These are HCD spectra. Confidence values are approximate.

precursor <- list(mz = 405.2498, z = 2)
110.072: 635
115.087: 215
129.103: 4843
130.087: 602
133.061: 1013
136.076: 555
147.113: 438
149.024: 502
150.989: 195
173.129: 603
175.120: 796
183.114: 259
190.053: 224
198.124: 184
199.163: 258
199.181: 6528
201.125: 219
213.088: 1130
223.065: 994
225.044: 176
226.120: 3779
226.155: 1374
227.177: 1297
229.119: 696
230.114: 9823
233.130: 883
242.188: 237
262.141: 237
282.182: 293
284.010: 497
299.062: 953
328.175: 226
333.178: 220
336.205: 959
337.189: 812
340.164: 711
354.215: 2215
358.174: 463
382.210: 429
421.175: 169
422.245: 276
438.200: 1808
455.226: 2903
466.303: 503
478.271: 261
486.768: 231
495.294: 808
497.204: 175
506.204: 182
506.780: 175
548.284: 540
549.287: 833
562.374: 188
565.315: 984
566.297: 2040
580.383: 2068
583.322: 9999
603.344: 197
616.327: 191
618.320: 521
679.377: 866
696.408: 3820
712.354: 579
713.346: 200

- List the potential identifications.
  1) LLKPQPN - 99%

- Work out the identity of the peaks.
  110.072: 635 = none
115.087: 215 = none
129.103: 4843 = none
130.087: 602 = none
133.061: 1013 = y1
136.076: 555 = none
147.113: 438 = none
149.024: 502 = none
150.989: 195 = none
173.129: 603 = none
175.120: 796 = none
183.114: 259 = none
190.053: 224 = none
198.124: 184 = internal-PQ-CO
199.163: 258 = none
199.181: 6528 = a2
201.125: 219 = none
213.088: 1130 = y2-NH3
223.065: 994 = none
225.044: 176 = none
226.120: 3779 = internal-PQ
226.155: 1374 = internal-KP
227.177: 1297 = b2
229.119: 696 = none
230.114: 9823 = y2
233.130: 883 = none
242.188: 237 = internal-LK
262.141: 237 = none
282.182: 293 = b5-NH3 2+
284.010: 497 = none
299.062: 953 = none
328.175: 226 = none
333.178: 220 = none
336.205: 959 = none
337.189: 812 = none
340.164: 711 = y3-H2O
354.215: 2215 = internal-KPQ
358.174: 463 = y3
382.210: 429 = none
421.175: 169 = none
422.245: 276 = none
438.200: 1808 = y4-NH3
455.226: 2903 = y4
466.303: 503 = none
478.271: 261 = none
486.768: 231 = none
495.294: 808 = none
497.204: 175 = none
506.204: 182 = none
506.780: 175 = none
548.284: 540 = none
549.287: 833 = none
562.374: 188 = b5-H2O
565.315: 984 = none
566.297: 2040 = y5-NH3
580.383: 2068 = b5
583.322: 9999 = y5
603.344: 197 = none
616.327: 191 = none
618.320: 521 = none
679.377: 866 = y6-NH3
696.408: 3820 = y6
712.354: 579 = none
713.346: 200 = none

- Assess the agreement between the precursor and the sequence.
  The m/z calculates to 405.2476, so the error is +5.4 ppm.

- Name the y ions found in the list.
  y1, y2, y3, y4, y5 and y6.

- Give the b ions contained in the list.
  b2 and b5.